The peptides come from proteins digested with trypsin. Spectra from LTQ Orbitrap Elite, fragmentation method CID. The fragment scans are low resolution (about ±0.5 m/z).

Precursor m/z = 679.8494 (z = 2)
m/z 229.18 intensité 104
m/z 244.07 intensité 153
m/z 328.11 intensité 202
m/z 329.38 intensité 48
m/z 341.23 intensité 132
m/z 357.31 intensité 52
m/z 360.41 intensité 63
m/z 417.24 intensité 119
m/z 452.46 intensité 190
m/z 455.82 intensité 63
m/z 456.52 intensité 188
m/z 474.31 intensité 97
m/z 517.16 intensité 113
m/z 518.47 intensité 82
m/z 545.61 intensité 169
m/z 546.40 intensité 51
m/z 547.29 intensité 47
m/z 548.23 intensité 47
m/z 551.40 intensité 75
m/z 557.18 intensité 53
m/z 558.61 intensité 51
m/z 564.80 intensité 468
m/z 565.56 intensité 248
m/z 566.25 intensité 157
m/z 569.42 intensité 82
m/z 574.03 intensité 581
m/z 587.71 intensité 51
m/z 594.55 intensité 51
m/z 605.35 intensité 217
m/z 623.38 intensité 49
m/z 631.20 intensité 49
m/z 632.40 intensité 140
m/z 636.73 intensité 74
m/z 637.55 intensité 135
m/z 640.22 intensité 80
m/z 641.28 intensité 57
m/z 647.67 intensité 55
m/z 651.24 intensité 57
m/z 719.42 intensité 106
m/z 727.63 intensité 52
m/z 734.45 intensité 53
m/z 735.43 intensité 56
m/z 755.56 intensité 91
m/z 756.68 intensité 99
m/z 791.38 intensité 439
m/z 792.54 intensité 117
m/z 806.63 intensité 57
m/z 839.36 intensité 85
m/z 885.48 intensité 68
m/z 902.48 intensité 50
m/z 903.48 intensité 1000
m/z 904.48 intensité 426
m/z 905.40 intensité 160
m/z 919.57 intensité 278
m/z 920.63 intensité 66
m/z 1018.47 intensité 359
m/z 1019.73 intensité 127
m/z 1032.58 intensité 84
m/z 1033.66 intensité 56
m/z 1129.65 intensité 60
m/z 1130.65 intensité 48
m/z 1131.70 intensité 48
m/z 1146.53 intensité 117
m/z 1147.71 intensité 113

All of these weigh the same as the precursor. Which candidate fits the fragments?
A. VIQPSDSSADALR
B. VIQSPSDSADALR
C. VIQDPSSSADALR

Option C. Matches among the b and y ions: 13 for A, 10 for B and 16 for C.

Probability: 0.99
Fragment assignments:
b3	341.23
y7(2+)	360.41
y9(2+)	452.46
y4	474.31
y11-H2O(2+)	564.80
y11(2+)	574.03
b6-NH3	623.38
y6	632.40
b6	640.22
y7	719.42
y9	903.48
y9 13C	904.48
y10	1018.47
y11	1146.53